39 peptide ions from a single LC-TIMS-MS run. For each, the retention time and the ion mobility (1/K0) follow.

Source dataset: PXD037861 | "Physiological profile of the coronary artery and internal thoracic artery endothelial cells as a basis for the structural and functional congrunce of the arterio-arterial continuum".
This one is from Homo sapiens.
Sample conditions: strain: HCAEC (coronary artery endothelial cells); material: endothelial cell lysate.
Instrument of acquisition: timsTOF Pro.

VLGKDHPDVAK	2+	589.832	7.3	0.942
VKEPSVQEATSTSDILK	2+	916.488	19.0	1.145
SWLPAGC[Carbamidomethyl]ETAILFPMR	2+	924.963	39.4	1.133
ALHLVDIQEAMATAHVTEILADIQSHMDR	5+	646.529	46.5	0.919
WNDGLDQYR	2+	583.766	17.7	0.911
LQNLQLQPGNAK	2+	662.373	15.8	0.993
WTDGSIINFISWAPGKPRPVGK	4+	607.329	35.6	0.902
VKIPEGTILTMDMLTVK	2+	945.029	35.5	1.184
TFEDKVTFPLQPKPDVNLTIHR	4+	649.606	27.8	0.930
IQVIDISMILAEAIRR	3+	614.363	46.5	0.926
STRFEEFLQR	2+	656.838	21.1	0.986
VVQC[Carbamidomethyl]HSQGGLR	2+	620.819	6.7	0.934
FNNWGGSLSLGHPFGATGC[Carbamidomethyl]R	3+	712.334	28.6	0.951
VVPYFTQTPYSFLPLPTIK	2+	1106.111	44.3	1.239
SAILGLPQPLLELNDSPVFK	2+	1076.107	44.1	1.240
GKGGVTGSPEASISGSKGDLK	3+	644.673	11.0	0.968
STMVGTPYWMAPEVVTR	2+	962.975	33.0	1.163
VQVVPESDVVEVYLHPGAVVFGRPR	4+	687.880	35.6	0.972
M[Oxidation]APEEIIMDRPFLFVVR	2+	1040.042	38.1	1.264
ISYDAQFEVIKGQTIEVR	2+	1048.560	27.3	1.218
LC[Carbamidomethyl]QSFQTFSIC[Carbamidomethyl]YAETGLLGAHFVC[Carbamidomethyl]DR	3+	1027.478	39.8	1.214
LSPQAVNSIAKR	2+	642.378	13.6	1.008
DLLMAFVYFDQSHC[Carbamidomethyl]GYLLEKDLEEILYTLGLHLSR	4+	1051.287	47.5	1.209
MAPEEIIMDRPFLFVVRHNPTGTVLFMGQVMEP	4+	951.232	44.8	0.930
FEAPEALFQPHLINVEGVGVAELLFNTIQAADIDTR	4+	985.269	47.2	1.194
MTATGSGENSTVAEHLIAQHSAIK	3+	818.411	21.0	1.059
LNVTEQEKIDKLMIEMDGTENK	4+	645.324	28.5	0.926
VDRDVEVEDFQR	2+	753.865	15.2	1.032
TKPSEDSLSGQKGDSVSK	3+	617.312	7.4	0.879
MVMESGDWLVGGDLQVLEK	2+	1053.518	38.5	1.206
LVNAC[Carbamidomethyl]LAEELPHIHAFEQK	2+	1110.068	29.2	1.274
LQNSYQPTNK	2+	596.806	8.3	0.914
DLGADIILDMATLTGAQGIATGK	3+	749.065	47.1	1.011
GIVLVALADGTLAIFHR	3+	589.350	45.2	0.906
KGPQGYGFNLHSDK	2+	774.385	13.0	1.035
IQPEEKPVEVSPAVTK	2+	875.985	14.4	1.123
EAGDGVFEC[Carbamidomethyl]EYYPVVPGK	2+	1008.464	28.3	1.169
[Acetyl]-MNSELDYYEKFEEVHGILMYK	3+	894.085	38.8	1.105
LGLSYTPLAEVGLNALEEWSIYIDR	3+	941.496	47.4	1.121